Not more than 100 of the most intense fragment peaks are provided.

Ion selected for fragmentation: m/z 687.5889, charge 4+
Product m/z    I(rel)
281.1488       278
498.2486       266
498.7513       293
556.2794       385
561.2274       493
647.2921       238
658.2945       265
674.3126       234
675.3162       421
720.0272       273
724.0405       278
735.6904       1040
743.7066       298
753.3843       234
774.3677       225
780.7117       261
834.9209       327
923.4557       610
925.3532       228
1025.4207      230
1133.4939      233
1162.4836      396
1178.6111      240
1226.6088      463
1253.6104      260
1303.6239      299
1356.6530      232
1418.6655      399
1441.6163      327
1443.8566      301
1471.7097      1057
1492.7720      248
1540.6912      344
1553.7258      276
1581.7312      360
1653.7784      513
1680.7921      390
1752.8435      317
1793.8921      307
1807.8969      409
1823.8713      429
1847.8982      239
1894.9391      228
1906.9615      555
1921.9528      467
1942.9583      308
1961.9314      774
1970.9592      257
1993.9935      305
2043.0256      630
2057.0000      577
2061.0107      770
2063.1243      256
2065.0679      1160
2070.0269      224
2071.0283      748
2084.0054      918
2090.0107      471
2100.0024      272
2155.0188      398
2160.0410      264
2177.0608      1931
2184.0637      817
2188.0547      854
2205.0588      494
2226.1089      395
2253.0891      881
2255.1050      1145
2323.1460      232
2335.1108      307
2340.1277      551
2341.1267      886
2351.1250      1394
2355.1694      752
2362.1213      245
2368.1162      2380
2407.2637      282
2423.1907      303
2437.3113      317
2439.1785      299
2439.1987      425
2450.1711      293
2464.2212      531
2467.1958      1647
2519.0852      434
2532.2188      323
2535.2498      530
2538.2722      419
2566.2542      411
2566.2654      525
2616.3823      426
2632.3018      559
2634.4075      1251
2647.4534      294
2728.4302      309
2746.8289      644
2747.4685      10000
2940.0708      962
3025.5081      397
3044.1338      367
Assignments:
y2 +VY	281.1488
y13	1441.6163
y14 +V	1540.6912
y15 +L	1653.7784
y16 +V	1752.8435
y17 +A	1823.8713
y22	2464.2212
y23 +A	2535.2498
y24 +P	2632.3018
b5	561.2274
b6 +I	674.3126
b9++ +LHA	498.2486
b21	2205.0588
b21+++	735.6904
b22 +Y	2368.1162
b23 +V	2467.1958
b24 +V	2566.2542
y19-NH3	2057.0000
b23-NH3	2450.1711
a21	2177.0608
a22	2340.1277
a23	2439.1987
a24	2538.2722
b9++ isotope	498.7513
a22 isotope	2341.1267
Peptide: DPANYILHAVLVHSGDNHGGHYVVY (prob. 99%)
Modifications: none
Chemical formula: C125H179N35O36
Monoisotopic mass: 2746.3252 Da
Share of listed intensity explained: 27%
Bonds covered: 14 of 24
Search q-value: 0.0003
Protein: Ubiquitin carboxyl-terminal hydrolase 7 (Usp7, Q6A4J8)
Organism: Mus musculus
Precursor neutral mass: 2746.326 Da
Cleavage: one end was not made by the enzyme

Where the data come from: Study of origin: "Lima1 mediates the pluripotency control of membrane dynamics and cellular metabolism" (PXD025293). The sample comes from Mus musculus. Recorded for this sample: treatment: proximity-dependent biotinylation of Lima1 interactors; extract: anti-biotin antibody enrichment of biotinylated peptides. Digestion protease: trypsin. MS used: timsTOF Pro. Processing: isotope clusters collapsed and converted to charge 1; other peaks left as measured.